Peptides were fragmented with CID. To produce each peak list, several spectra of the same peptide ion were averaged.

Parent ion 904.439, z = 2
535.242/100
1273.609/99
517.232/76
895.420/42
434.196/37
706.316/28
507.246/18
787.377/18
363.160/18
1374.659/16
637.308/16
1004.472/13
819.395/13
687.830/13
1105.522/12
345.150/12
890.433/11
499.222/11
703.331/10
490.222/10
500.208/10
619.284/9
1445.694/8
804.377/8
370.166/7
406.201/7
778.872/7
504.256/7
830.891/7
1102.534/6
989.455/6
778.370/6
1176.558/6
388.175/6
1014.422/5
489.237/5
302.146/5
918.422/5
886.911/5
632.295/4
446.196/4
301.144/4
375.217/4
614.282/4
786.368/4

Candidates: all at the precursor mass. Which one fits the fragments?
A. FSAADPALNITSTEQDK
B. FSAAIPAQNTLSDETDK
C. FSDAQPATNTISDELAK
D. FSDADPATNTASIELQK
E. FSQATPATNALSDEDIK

E - FSQATPATNALSDEDIK.

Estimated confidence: very strong
Interpreted peaks:
- y3, 375.217
- y4, 504.256
- y5, 619.284
- y6, 706.316
- y7, 819.395
- y8, 890.433
- y9, 1004.472
- y10, 1105.522
- y11, 1176.558
- y12, 1273.609
- y12++, 637.308
- y13, 1374.659
- y13++, 687.830
- y14, 1445.694
- y15++, 787.377
- y16++, 830.891
- b3, 363.160
- b4, 434.196
- b5, 535.242
- b6, 632.295
- b7, 703.331
- b8, 804.377
- b9, 918.422
- b10, 989.455
- b11, 1102.534
- y15-H2O++, 778.370
- b3-H2O, 345.150
- b5-H2O, 517.232
- b6-H2O, 614.282
- b8-H2O, 786.368
- a4, 406.201
- a5, 507.246
- precursor-H2O++, 895.420
- int. QAT, 301.144
- int. SQAT, 388.175
- y15-H2O++ isotope, 778.872